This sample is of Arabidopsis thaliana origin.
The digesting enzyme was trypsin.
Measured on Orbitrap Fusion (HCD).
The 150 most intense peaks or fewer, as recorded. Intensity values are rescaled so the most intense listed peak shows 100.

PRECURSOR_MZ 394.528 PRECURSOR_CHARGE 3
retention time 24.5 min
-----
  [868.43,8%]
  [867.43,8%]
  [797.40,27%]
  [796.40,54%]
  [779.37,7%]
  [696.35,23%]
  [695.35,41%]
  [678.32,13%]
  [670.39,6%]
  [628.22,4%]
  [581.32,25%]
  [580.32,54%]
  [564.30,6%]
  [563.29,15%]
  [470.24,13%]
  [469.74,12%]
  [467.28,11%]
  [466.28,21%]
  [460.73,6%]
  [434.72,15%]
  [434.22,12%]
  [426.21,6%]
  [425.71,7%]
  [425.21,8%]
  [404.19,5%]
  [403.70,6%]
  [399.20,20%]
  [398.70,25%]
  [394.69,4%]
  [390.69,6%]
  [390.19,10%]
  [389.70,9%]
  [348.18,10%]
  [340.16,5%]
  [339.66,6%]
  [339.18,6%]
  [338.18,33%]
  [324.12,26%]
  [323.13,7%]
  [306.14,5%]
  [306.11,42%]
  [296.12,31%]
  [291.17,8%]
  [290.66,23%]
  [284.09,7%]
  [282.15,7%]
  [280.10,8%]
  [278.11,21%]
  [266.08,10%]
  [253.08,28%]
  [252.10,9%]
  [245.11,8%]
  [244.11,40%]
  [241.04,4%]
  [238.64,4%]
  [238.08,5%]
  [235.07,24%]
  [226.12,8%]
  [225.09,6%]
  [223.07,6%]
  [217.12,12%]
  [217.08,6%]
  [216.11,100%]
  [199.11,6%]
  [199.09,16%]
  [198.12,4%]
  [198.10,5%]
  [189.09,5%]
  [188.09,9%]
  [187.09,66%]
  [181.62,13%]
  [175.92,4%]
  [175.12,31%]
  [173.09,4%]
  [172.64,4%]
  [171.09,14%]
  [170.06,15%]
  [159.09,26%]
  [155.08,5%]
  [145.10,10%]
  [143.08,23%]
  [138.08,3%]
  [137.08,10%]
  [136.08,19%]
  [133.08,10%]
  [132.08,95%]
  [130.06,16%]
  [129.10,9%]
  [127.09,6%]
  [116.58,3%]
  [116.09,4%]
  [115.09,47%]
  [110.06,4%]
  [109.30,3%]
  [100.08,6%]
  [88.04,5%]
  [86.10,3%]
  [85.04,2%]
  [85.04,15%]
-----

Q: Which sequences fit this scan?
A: {"GWAATDNKYR": "very strong"}

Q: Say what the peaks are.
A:
y1 175.12
y2 338.18
y3 466.28
y4 580.32
y4 2+ 290.66
y5 695.35
y5 2+ 348.18
y6 796.40
y6 2+ 398.70
y7 867.43
y7 2+ 434.22
y8 2+ 469.74
b2 244.11
y4-NH3 563.29
y4-NH3 2+ 282.15
y5-NH3 678.32
y5-NH3 2+ 339.66
y6-NH3 779.37
y6-H2O 2+ 389.70
y6-NH3 2+ 390.19
y7-H2O 2+ 425.21
y7-NH3 2+ 425.71
y8-H2O 2+ 460.73
a2 216.11
int. AA-CO 115.09
int. AA 143.08
int. AT-CO 145.10
int. AT-H2O 155.08
int. AT 173.09
int. TD-CO 189.09
int. TD 217.08
immonium D 88.04
immonium Y 136.08
immonium W 159.09
int. AA-CO isotope 116.09
a2 isotope 217.12
b2 isotope 245.11
y4 2+ isotope 291.17
y2 isotope 339.18
y6-NH3 2+ isotope 390.69
y6 2+ isotope 399.20
y7-NH3 2+ isotope 426.21
y3 isotope 467.28
y8 2+ isotope 470.24
y4-NH3 isotope 564.30
y4 isotope 581.32
y5 isotope 696.35
y6 isotope 797.40
y7 isotope 868.43